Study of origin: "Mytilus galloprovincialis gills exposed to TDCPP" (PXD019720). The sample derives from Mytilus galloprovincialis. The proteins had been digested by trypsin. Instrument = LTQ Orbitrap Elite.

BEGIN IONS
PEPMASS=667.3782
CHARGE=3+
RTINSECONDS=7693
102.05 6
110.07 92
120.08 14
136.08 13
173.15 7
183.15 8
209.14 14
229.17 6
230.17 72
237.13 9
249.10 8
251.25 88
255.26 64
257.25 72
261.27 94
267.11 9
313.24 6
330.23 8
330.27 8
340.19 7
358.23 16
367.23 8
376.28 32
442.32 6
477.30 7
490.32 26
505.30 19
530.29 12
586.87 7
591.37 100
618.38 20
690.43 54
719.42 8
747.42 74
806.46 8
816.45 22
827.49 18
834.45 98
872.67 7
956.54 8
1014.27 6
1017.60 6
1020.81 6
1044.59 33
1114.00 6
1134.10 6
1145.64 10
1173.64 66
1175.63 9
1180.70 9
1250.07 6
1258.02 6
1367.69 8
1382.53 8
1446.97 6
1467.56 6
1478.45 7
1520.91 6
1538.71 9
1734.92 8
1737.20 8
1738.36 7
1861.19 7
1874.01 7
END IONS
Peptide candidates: {"(tmt)-QFLESPLEHVTNK(tmt)": "almost certain"}
Mods: a TMT 6/10/11-plex tag on the N-terminus and a TMT 6/10/11-plex tag on K13
Molecular formula: C85[13C]8H148N20[15N]2O26
Calculated monoisotopic mass: 1999.1144 Da
Error: -0.8 ppm
Intensity explained: 61%
Backbone bonds with an ion: 11 of 12
Taxon: Mytilus galloprovincialis
Residues the ladder does not order: P6-L7
Annotation:
376.28  y1
490.32  y2
591.37  y3
690.43  y4
827.49  y5
956.54  y6
358.23  b1
505.30  b2
618.38  b3
747.42  b4
834.45  b5
1044.59  b7
1173.64  b8
816.45  b5-18
330.23  a1
477.30  a2
719.42  a4
806.46  a5
1145.64  a8
209.14  internal HV-28
237.13  internal HV
249.10  internal EH-18
267.11  internal EH
340.19  internal PLE
102.05  E immonium
110.07  H immonium
120.08  F immonium
230.17  cleaved tag